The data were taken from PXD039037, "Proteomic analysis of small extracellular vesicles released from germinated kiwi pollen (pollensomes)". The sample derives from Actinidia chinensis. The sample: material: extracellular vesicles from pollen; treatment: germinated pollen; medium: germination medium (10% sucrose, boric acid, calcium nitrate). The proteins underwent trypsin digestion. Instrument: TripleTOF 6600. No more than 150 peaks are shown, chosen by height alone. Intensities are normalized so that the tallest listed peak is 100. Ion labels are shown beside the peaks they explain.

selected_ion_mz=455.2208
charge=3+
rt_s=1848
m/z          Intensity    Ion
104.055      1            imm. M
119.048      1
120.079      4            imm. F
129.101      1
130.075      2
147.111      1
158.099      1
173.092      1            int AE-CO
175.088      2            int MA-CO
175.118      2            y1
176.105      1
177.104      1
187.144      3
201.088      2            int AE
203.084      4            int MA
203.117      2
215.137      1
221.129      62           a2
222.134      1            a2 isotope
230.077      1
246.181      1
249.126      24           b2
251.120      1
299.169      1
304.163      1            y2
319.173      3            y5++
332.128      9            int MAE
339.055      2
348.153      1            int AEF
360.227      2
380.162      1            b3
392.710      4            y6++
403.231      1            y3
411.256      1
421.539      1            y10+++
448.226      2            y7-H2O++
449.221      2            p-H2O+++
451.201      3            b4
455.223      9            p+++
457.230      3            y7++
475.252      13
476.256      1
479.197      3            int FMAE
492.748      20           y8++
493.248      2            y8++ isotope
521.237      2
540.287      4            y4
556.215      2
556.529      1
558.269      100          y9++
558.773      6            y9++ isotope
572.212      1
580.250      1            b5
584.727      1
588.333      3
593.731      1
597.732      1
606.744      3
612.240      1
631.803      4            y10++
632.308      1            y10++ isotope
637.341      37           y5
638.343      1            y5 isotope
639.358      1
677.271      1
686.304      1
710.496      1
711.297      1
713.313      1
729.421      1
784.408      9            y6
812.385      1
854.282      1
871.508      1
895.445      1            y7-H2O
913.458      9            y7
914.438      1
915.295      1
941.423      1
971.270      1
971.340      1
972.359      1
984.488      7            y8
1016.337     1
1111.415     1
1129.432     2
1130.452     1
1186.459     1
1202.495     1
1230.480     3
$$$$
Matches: {"TFMAEFPHVER": "99%"}
Monoisotopic mass: 1362.6391 Da | From protein: Elongation factor 1-gamma 2 like (CEY00_Acc10964, A0A2R6R1A9) | Position in protein: 175-185 | Organism: Actinidia chinensis | Measured neutral mass: 1362.641 Da | Stretches of unproven order: none